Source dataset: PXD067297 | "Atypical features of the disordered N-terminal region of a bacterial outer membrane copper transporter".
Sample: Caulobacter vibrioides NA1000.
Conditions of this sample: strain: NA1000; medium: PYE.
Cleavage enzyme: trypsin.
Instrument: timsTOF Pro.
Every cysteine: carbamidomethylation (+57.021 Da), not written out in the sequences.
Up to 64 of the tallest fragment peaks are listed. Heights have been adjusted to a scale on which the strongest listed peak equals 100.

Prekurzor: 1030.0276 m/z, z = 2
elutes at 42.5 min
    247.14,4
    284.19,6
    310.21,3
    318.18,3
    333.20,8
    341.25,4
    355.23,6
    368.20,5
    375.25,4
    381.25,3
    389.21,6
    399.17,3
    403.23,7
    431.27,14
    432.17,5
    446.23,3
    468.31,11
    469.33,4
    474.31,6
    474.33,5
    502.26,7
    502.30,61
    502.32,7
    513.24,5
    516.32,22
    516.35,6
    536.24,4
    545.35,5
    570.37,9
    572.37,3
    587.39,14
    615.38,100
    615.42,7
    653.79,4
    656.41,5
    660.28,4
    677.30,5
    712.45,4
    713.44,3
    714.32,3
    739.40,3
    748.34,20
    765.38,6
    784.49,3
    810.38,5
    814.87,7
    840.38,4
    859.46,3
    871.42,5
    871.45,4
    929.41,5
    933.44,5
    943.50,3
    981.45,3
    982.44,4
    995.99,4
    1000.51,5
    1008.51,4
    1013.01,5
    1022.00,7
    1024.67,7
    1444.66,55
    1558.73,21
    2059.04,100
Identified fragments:
- b3+, 318.18
- internal-FALA, 403.23
- b4+, 431.27
- y4+, 446.23
- a5+, 474.31
- b5+, 502.30
- a6+, 587.39
- b6+, 615.38
- y6-NH3+, 660.28
- y6+, 677.30
- b7+, 712.45
- y14-NH3++, 714.32
- y7+, 748.34
- y17++, 871.45
- y9+, 933.44
- y14+, 1444.66
- parent+, 2059.04
Best match: VFALALPATNQNAACAAAER, good, 90%
Modified residues: only the fixed ones; Error: +4.4 ppm; Cleavages seen: 9 of 19; Source protein: Cyclic di-GMP effector protein PopA (popA, A0A0H3C8I4); Position in protein: 369-388; Specificity: one end was not made by the enzyme; Order not fixed by the main ion series: V1-A3, A8-Q11, N12-A13, C15-A16, A17-R20